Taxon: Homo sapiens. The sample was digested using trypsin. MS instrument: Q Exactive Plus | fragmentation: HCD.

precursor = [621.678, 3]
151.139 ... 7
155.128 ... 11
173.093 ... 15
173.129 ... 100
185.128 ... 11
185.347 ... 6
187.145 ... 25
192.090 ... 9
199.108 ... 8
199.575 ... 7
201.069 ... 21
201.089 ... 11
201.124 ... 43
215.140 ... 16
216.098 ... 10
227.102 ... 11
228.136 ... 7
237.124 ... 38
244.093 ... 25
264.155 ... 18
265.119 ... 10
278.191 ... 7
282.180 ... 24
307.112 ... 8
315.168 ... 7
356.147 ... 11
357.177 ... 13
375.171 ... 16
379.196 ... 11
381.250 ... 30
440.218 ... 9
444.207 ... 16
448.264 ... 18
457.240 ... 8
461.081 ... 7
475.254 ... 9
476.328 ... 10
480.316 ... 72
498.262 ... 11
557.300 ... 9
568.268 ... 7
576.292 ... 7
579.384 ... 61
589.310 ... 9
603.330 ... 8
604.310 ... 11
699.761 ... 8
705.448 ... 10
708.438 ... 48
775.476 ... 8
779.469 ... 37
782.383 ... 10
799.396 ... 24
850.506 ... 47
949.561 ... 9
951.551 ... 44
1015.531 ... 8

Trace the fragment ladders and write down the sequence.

Taking the precursor at m/z 621.678 with its charge of 3+, we get a neutral mass of 1862.012 Da.

We read the y series from the C-terminus, starting from water plus a proton (19.018):
y1 185.128: +166.110 = R(+10.01)
y2 282.180: +97.052 = P
y3 381.250: +99.070 = V
y4 480.316: +99.066 = V
y5 579.384: +99.068 = V
y6 708.438: +129.054 = E
y7 779.469: +71.031 = A
y8 850.506: +71.037 = A
y9 951.551: +101.045 = T
From the final y ion to the whole peptide (MH+): 911.47 = residues left unassigned

b series, read from the N-terminus, beginning at a proton (1.007):
b2 201.124: +200.117 = tentatively L/I + S, or T + V, order unknown
b3 315.168: +114.044 = N
b4 444.207: +129.039 = E
b5 557.300: +113.093 = L/I
b7 799.396: +242.096 = tentatively N + Q, order unknown

Joining the ladders at b 799.396 and y 951.551: 113.08 = L/I

The steps fix (200.117 Da)NEL(242.096 Da)LTAAEVVVPR[Label:13C(6)15N(4)], where a mass stands for residues that they leave open. Read L as L or I.

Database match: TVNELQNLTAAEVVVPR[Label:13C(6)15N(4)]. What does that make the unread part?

200.117 = TV (calculated 200.116)
242.096 = QN (calculated 242.102)
Total: 1862.014 Da calculated, 1862.012 Da from the precursor.

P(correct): 99%
Fragment ions:
173.093  internal TA
173.129  a2
185.128  y1
187.145  internal LT-CO
201.089  internal AE
201.124  b2
215.140  internal LT
216.098  internal NE-CO
228.136  internal NL
244.093  internal NE
282.180  y2
315.168  b3
357.177  internal NEL
381.250  y3
444.207  b4
457.240  internal QNLT
480.316  y4
557.300  b5
579.384  y5
708.438  y6
779.469  y7
799.396  b7
850.506  y8
951.551  y9